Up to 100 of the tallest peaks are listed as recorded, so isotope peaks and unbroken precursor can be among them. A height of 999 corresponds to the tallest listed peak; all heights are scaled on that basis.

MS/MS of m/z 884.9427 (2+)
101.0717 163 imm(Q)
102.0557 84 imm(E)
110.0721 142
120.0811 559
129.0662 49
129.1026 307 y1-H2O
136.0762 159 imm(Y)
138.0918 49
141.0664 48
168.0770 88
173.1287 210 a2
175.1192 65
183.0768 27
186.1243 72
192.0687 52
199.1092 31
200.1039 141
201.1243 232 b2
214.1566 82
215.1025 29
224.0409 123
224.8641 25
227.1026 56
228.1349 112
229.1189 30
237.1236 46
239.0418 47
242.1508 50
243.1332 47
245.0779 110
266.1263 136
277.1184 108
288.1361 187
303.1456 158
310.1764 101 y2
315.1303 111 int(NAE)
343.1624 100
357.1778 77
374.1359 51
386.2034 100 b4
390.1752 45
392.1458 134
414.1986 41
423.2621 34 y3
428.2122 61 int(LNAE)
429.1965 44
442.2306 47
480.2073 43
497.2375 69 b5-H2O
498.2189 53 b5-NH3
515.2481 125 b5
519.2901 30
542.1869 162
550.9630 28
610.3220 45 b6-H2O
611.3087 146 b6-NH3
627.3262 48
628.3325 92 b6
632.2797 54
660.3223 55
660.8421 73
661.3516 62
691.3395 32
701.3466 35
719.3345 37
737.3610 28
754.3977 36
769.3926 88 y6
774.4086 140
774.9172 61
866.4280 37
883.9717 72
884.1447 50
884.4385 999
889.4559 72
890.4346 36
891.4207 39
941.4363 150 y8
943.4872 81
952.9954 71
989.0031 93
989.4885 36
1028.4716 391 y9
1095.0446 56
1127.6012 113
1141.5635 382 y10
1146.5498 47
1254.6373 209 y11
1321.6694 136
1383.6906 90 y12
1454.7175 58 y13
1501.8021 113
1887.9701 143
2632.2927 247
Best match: SLNAEIISGDSMQIYK, 0.99
Modifications: none | Precursor error: -0.3 ppm | Matched intensity: 34% | Protein match: tRNA dimethylallyltransferase (miaA, O31795) | Residues: 29-44 | Taxon: Bacillus subtilis | Precursor neutral mass: 1767.871 Da

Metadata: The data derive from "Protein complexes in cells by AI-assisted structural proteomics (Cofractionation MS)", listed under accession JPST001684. Biological source: Bacillus subtilis subsp. subtilis str. 168. The peptides come from proteins digested with trypsin. Instrument = Q Exactive.